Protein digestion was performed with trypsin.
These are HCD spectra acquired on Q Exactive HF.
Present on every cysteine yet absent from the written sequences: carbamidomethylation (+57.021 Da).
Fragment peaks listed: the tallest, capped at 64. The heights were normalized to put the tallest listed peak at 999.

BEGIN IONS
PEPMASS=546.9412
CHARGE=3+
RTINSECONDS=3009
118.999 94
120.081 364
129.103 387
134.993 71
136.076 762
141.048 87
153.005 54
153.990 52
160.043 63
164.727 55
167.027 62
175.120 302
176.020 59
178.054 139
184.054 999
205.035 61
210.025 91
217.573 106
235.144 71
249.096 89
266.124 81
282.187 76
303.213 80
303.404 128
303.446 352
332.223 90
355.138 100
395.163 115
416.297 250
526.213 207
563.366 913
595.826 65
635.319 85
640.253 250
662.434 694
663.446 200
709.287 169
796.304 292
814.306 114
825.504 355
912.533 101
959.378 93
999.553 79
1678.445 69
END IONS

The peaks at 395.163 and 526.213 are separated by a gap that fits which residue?
The separation is 131.050, consistent with methionine (M) at residue mass 131.040.

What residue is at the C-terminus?
Arginine, symbol R.

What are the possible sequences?
- HQEMNSSYVFLKR - 0.99

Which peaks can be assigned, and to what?
F immonium: 120.081
Y immonium: 136.076
y1: 175.120
b2-NH3: 249.096
b2: 266.124
y4²⁺: 282.187
y2: 303.213
b6-H2O²⁺: 355.138
b3: 395.163
y3: 416.297
b4: 526.213
y4: 563.366
b5: 640.253
y5: 662.434
b7-H2O: 796.304
b7: 814.306
y6: 825.504
y7: 912.533
b8-H2O: 959.378
y8: 999.553

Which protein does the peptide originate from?
Male-specific lethal 1 (Dvir\msl-1, B4LSK2), residues 1008 to 1020.

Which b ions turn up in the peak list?
b2, b3, b4, b5 and b7.

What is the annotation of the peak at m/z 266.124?
Identity of m/z 266.124: b2 - the first 2 residues (HQ), charge 1+.

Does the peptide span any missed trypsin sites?
1 skipped, after K12.